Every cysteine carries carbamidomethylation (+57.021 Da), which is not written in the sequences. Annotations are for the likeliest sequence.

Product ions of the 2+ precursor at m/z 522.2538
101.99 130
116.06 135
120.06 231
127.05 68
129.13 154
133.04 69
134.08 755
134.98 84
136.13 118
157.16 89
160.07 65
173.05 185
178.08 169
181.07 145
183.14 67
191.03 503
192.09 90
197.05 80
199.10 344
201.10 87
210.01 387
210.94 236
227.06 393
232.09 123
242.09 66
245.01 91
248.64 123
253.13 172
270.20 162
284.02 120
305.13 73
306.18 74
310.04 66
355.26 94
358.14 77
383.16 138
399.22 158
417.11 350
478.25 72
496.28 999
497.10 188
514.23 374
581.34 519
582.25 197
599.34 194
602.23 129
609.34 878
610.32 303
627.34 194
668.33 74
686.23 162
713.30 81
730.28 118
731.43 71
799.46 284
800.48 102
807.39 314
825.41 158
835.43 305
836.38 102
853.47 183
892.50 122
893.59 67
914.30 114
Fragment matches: 101.99 -> a1, 116.06 -> y1-H2O, 134.08 -> y1, 173.05 -> y2-H2O, 191.03 -> y2, 227.06 -> b2-H2O, 245.01 -> b2, 358.14 -> b3, 417.11 -> y4, 496.28 -> b4-H2O, 497.10 -> b4-H2O+i, 514.23 -> b4, 599.34 -> a5, 609.34 -> b5-H2O, 610.32 -> b5-H2O+i, 627.34 -> b5, 668.33 -> y6-H2O, 686.23 -> y6, 799.46 -> y7, 800.48 -> y7+i, 825.41 -> a7, 835.43 -> b7-H2O, 853.47 -> b7, 892.50 -> b8-H2O, 893.59 -> b8-H2O+i
Proposed peptides:
#1 EDLRLPEGD, 0.99
PTMs: none; Termini: one end was not made by the enzyme

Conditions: Enzyme: trypsin. Tandem mass spectra were obtained by HCD. Fragments were measured at unit resolution, so match them within 0.5 m/z.